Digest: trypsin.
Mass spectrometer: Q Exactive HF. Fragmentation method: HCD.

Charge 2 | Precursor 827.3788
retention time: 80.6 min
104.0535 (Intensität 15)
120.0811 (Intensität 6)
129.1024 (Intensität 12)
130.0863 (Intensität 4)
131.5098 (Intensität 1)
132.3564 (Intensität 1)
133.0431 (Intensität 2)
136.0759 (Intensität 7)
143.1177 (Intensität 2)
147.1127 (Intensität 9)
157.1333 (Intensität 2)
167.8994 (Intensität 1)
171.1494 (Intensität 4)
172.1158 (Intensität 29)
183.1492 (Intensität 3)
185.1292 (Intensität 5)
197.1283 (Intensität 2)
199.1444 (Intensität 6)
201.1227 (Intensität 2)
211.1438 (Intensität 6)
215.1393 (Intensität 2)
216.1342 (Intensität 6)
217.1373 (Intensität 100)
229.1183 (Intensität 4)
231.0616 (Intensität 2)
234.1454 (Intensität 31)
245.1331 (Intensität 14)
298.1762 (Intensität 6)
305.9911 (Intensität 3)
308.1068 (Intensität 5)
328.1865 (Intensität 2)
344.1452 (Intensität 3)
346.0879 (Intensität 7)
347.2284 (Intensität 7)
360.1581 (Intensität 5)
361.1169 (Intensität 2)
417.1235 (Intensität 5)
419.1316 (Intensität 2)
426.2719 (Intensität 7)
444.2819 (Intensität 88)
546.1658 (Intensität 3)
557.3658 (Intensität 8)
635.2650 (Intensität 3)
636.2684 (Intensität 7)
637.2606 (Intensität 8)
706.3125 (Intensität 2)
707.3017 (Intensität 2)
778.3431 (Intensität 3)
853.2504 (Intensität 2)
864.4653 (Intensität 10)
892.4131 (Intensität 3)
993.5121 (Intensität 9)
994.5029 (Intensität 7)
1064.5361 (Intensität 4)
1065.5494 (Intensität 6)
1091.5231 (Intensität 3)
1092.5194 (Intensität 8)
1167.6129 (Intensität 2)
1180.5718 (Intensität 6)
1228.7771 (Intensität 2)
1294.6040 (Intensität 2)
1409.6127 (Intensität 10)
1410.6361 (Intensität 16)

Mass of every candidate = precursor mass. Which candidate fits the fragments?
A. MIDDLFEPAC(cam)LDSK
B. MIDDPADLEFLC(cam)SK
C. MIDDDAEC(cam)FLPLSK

The peptide is MIDDDAEC(cam)FLPLSK (C).

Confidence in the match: 99%
Peak assignments:
217.14	a(2)
444.28	y(4)
234.15	y(2)
104.05	imm M
245.13	b(2)
129.10	y(1)-H2O
864.47	y(7)
1409.61	y(12)
147.11	y(1)
993.51	y(8)
557.37	y(5)
346.09	internal DDD
426.27	y(4)-H2O
347.23	y(3)
120.08	imm F
211.14	internal LP
216.13	y(2)-H2O
298.18	internal PLS
360.16	b(3)
308.11	internal C(cam)F
417.12	internal DDDA
229.12	internal ID
1064.54	y(9)
130.09	y(1)-NH3
183.15	internal LP-CO
344.15	internal IDD
361.12	internal AEC(cam)
1294.60	y(11)
231.06	internal DD
133.04	imm C(cam)
201.12	internal LS